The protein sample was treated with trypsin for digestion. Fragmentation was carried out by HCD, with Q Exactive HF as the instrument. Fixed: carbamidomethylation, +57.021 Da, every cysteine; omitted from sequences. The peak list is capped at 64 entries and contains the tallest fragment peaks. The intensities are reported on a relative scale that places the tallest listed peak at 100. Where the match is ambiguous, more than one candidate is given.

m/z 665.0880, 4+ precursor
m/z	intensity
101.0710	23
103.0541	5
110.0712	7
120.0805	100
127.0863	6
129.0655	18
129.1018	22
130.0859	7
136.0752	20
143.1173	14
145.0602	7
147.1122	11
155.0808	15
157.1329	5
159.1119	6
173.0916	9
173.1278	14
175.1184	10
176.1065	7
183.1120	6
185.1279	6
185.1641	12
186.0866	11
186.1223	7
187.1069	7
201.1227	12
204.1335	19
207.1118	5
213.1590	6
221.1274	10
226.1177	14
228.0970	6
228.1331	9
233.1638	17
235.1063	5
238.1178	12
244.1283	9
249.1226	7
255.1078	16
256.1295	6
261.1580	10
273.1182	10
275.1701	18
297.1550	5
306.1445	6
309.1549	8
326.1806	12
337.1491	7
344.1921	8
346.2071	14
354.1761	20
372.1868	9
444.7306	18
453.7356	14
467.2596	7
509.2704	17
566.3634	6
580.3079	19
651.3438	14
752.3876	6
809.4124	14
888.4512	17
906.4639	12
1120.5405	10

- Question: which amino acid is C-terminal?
  That is lysine (K).

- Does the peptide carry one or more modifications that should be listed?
  Nope.

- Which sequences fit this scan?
  * GAGSVIFTSTFVGHTAAFPGTAAYAAGK: 0.99

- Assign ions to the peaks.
  120.0805 imm. F
101.0710 a2
129.1018 y1-H2O
136.0752 imm. Y
354.1761 b5-H2O
204.1335 y2
580.3079 y6
129.0655 b2
275.1701 y3
444.7306 y10-H2O++
233.1638 internal IF-CO
509.2704 y5
888.4512 y10-H2O
255.1078 b4-H2O
155.0808 internal PG
453.7356 y10++
346.2071 y4
226.1177 internal GSV-H2O
809.4124 y9
651.3438 y7
906.4639 y10
185.1641 internal VI-CO
238.1178 internal PGT-H2O
147.1122 y1
186.0866 b3
221.1274 internal FT-CO
273.1182 b4
261.1580 internal IF
372.1868 b5
173.0916 internal TA
244.1283 internal GSV
344.1921 a5
110.0712 imm. H
249.1226 internal FT
467.2596 b6-H2O
187.1069 y2-NH3
186.1223 y2-H2O
130.0859 y1-NH3
145.0602 internal GS
256.1295 internal PGT
213.1590 internal VI
306.1445 internal AAY
752.3876 y8
127.0863 internal PG-CO
235.1063 internal AY
207.1118 internal AY-CO

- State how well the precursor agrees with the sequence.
  We calculate m/z 665.0894, so the error is -2.1 ppm.